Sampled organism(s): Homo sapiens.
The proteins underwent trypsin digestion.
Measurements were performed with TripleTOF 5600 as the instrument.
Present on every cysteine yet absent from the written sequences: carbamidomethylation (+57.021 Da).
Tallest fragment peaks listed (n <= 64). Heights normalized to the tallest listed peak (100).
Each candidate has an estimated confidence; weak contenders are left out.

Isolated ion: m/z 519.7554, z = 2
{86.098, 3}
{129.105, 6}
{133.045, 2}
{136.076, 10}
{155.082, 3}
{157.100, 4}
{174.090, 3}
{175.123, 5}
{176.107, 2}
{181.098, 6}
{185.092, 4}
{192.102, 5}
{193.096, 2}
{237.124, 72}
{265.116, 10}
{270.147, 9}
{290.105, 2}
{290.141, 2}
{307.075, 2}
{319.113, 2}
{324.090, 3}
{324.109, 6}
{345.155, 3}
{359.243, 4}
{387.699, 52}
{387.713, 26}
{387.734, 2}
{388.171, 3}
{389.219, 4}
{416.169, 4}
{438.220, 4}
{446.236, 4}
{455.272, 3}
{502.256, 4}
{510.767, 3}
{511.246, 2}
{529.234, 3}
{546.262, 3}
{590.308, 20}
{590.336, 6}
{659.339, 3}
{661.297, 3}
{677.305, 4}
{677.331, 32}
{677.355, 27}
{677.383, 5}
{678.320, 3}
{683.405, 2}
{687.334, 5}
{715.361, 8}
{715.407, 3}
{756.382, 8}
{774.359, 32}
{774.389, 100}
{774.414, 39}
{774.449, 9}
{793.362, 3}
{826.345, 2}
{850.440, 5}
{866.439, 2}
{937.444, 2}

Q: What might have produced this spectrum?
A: TYPSACIAR, almost certain

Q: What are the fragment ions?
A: y3 359.243 | y5 590.308 | y6 677.331 | y7 774.389 | y7^2+ 387.699 | y8 937.444 | b2 265.116 | b7 793.362 | y6-18 659.339 | y7-18 756.382 | a2 237.124 | p-17^2+ 511.246 | internal PS 185.092 | internal ACI 345.155 | immonium L/I 86.098 | immonium Y 136.076

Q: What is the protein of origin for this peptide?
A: Reversion-inducing cysteine-rich protein with Kazal motifs (RECK, O95980), residues 649 to 657.